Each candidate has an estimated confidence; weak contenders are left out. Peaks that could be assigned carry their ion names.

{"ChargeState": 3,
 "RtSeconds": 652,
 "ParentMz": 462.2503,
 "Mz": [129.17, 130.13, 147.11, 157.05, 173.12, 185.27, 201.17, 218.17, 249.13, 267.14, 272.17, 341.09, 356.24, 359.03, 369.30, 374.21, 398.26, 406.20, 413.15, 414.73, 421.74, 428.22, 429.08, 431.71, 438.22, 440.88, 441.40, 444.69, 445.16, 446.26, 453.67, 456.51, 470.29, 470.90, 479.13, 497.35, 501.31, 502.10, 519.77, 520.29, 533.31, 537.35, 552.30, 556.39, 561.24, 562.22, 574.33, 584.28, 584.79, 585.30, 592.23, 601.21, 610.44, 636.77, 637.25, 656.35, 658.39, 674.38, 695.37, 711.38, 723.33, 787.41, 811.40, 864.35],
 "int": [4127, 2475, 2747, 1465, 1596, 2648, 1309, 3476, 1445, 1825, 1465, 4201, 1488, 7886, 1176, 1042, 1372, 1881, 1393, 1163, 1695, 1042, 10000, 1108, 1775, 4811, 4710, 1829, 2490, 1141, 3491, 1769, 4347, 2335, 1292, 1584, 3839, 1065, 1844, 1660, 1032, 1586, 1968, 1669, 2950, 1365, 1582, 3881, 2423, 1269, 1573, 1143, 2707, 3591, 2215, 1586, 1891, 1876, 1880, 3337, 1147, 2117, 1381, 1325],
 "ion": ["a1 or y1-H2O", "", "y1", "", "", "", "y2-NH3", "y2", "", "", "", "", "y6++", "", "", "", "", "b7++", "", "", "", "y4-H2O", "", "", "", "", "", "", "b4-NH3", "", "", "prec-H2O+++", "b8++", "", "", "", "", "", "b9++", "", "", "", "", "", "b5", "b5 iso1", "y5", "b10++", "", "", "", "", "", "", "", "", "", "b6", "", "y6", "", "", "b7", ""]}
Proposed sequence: RTGM[Oxidation]VIHQVEAK
Certainty: very high
Precursor error: -0.1 ppm; Explained intensity: 29%; Backbone bonds with an ion: 7 of 11; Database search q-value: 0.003; Precursor neutral mass: 1383.729 Da; Residues whose order the peaks leave open: R1-V5

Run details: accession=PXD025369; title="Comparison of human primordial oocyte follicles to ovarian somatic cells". The sample material stems from Homo sapiens. Conditions of this sample: clinical group: ovarian surgery patients. The protease used was trypsin. Mass spectrometer Orbitrap Eclipse, fragmentation HCD. Expect fragment mass errors of up to 0.5 m/z.